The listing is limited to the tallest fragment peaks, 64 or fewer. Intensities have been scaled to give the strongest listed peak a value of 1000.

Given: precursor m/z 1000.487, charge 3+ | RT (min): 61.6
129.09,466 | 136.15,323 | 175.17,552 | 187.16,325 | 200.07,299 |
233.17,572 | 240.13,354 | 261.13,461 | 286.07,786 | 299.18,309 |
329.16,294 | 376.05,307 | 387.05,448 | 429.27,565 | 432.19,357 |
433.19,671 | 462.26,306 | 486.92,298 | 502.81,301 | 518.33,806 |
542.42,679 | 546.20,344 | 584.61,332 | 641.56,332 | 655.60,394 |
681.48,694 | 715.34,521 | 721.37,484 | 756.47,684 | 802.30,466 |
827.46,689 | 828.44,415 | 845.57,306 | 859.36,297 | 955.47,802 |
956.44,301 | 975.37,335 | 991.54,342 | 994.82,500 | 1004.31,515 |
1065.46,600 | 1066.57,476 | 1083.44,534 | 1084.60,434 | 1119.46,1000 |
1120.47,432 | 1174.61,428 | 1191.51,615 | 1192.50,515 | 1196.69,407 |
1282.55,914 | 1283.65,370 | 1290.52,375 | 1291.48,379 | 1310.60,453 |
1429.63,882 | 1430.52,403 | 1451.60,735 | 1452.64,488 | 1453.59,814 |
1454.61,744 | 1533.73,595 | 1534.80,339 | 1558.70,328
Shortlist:
#1 STIGRQLAQQLNMEFYDSDQEIEKR (very strong, 99%)
Molecular formula: C127H203N37O45S
Matched intensity: 39%
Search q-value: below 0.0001
Measured neutral mass: 2998.439 Da
Stretches of unproven order: S1-L7, D17-D19, Q20-I22, E23-K24
Peak annotations: imm. Y = 136.15; y1 = 175.17; y5-H2O^2 or y5-NH3^2 = 329.16; y3 = 432.19; b10^2 = 542.42; b13^2 = 721.37; b7 = 756.47; y6 = 802.30; b8 = 827.46; b8 isotope = 828.44; y13^2 = 845.57; b15^2 = 859.36; b9 = 955.47; b9 isotope = 956.44; p-H2O^3 = 994.82; y9 = 1119.46; y9 isotope = 1120.47; b11 = 1196.69; y10 = 1282.55; y10 isotope = 1283.65; b12 = 1310.60; y11 = 1429.63; y11 isotope = 1430.52; y12 = 1558.70

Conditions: Protease: trypsin. The fragmentation method was HCD, and the measurements were made on Orbitrap Fusion. Expect fragment mass errors of up to 0.5 m/z.